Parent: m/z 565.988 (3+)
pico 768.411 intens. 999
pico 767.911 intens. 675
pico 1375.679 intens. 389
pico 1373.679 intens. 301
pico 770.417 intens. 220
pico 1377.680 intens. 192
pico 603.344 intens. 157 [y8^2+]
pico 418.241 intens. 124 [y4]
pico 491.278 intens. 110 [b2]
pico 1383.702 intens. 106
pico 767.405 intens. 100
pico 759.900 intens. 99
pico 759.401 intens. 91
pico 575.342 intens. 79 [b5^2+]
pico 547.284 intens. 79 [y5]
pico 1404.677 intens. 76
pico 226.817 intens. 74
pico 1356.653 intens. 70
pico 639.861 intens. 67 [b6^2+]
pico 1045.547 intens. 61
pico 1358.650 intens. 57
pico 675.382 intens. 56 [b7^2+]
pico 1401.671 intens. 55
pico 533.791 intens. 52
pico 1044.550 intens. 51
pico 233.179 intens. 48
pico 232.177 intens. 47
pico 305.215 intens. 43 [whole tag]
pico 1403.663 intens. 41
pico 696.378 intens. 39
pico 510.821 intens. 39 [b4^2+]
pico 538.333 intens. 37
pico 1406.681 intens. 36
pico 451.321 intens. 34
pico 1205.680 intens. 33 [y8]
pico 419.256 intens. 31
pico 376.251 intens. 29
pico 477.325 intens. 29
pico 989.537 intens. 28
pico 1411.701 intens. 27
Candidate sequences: {"[TMTpro]-GEPK[TMTpro]EEATAR": 0.99}
Mods: a TMTpro tag on the N-terminus and a TMTpro tag on K4 | Formula: C60[13C]14H124N16[15N]4O24 | Monoisotopic mass: 1694.9448 Da | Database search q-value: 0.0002 | Order not fixed by the main ion series: G1-E2, P3-K4, T8-R10

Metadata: Proteolysis: trypsin. Which instrument? Orbitrap Fusion Lumos.